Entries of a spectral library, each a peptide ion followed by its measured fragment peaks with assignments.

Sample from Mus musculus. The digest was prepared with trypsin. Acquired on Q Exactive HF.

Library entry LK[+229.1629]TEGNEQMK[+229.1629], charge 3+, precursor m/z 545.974
136.08 6
157.06 3
158.09 4
167.08 4
169.06 3
173.15 3
175.12 14
175.16 3
176.16 5
186.15 2
188.16 8
203.10 3
212.30 5
212.30 6
212.32 2
212.33 3
212.33 3
226.08 3
230.17 100 tag ion
231.10 4
240.10 3
248.18 4
258.11 2
273.21 5
283.10 2
301.21 6
301.24 3
313.24 5
329.24 5
330.23 5
330.27 4
337.11 2
358.23 8
376.28 57 y1+
386.26 25
433.30 2
441.30 4
443.28 3
447.31 4
471.35 11 b2+
473.33 4
477.32 3
487.27 5
487.31 4
491.30 2
507.32 24 y2+
523.34 3
528.37 3
572.40 4 b3+
618.35 7 y3-NH3+
635.37 5 y3+
635.40 2
673.44 4
734.46 3
739.92 4
758.46 3 b5+
763.45 3
790.45 3
872.50 3 b6+
932.52 3
933.52 4
933.56 5
934.56 8
937.57 3
Est. probability: 99%